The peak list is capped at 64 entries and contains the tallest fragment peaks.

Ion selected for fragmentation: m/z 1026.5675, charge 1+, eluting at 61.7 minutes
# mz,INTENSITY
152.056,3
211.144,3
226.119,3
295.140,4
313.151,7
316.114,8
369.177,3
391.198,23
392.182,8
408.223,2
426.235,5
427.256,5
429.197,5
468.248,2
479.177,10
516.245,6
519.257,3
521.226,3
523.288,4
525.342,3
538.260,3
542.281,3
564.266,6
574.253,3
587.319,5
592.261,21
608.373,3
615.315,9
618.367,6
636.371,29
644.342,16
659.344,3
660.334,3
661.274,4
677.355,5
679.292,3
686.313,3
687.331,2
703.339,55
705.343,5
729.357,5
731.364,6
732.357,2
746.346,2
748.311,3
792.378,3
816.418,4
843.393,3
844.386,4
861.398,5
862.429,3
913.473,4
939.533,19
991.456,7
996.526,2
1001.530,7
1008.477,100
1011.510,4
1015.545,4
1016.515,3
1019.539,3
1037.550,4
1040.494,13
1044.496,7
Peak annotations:
391.198: y3 +PQF
519.257: y4 +Q
703.339: y6 +PS
816.418: y7 +I
913.473: y8 +P
211.144: b2 +LP
636.371: b6
686.313: y6-NH3
618.367: b6-H2O
608.373: a6
295.140: int(PSQ-H2O)
313.151: int(PSQ)
426.235: int(IPSQ)
523.288: int(PIPSQ)
538.260: int(PSQPQ)
Call: LPIPSQPQF - 99%
Formula: C49H75N11O13; Error: +5.5 ppm; Matched intensity: 30%; Backbone bonds with an ion: 5 of 8; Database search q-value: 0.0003; Protein's organism: Homo sapiens; Measured neutral mass: 1025.560 Da; Order not shown by the fragments: P4-S5, P7-F9

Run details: Organism: Homo sapiens. Experimental condition: strain: C1R.B*35:01; material: B-lymphoblastoid cells; genotype: transfected with HLA-B*35:01; treatment: uninfected; extract: HLA class I peptides immunopurified with W6/32 antibody; fraction: pool 1. The peptides went into the measurement without being digested by a protease. Spectra were acquired on Q Exactive.